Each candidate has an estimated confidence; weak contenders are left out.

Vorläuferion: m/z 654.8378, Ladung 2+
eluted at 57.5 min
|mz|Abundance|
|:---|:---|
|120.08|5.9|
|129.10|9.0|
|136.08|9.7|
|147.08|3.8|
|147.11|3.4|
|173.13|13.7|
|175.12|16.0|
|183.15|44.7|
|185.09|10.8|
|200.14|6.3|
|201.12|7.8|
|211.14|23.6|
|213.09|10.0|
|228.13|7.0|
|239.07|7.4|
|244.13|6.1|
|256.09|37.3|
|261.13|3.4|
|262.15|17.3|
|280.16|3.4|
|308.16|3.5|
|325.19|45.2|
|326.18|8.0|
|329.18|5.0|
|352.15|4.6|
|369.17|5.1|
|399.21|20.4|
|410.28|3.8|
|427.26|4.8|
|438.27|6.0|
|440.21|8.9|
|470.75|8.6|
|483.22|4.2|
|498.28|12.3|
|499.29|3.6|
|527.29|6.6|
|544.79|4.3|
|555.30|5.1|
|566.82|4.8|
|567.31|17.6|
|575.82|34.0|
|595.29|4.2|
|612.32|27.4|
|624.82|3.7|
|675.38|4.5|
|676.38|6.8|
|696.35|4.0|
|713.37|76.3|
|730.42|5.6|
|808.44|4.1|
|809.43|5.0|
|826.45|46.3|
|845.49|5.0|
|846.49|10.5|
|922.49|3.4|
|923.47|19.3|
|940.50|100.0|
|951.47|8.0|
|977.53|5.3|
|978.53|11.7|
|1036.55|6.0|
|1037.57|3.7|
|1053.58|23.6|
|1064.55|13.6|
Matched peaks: 175.12 is y1+ +R, 262.15 is y2+ +S, 399.21 is y3+ +H, 498.28 is y4+ +V, 612.32 is y5+ +N, 713.37 is y6+ +T, 826.45 is y7+ +L, 940.50 is y8+ +N, 470.75 is y8++, 1053.58 is y9+ +L, 527.29 is y9++, 575.82 is y10++ +P, 256.09 is b2+ +[Carbamyl]-DP, 369.17 is b3+ +L, 483.22 is b4+ +N, 595.29 is y5-NH3+, 696.35 is y6-NH3+, 808.44 is y7-H2O+, 809.43 is y7-NH3+, 922.49 is y8-H2O+, 923.47 is y8-NH3+, 1036.55 is y9-NH3+, 566.82 is y10-H2O++, 567.31 is y10-NH3++, 183.15 is internal PL-CO, 200.14 is internal LN-CO, 211.14 is internal PL, 228.13 is internal LN, 325.19 is internal PLN, 329.18 is internal NLT, 438.27 is internal PLNL
Match: [Carbamyl]-DPLNLTNVHSR (likely, 75%)
Measured neutral mass: 1307.661 Da

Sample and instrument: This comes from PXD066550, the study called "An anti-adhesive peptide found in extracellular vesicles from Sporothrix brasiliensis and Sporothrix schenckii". organism=Sporothrix sp. Digest: trypsin. Instrument: Orbitrap Exploris 480 (fragmentation by HCD).